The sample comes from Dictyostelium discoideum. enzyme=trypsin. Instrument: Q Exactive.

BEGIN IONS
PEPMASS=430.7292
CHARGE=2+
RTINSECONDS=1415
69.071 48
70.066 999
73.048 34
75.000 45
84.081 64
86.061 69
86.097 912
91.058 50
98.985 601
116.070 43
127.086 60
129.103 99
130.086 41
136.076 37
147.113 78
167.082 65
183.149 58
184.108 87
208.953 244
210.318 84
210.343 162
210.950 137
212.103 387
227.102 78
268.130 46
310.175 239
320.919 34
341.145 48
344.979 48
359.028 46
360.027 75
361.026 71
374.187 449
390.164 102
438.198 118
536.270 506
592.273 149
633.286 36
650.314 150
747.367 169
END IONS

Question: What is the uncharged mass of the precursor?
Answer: 859.444 Da, which is the difference m/z − 1.00728 multiplied by 2.

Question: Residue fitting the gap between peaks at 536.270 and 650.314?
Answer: A residue mass of 114.043, that of asparagine (N), matches the observed gap of 114.044.

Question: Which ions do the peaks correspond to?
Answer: 70.066 is P immonium; 84.081 is K-NH3 immonium; 86.097 is L/I immonium; 129.103 is y1-H2O; 130.086 is y1-NH3; 136.076 is Y immonium; 147.113 is y1; 183.149 is a2; 184.108 is internal PN-CO; 212.103 is internal PN; 227.102 is internal PE; 310.175 is y2; 341.145 is internal NPE; 374.187 is y6^2+; 390.164 is internal PEY; 438.198 is internal PNPE; 536.270 is y4; 633.286 is y5-NH3; 650.314 is y5; 747.367 is y6

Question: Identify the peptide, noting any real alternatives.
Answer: IPNPEYK (99%)

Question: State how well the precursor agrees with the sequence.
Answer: -0.1 ppm, based on a calculated m/z of 430.7293.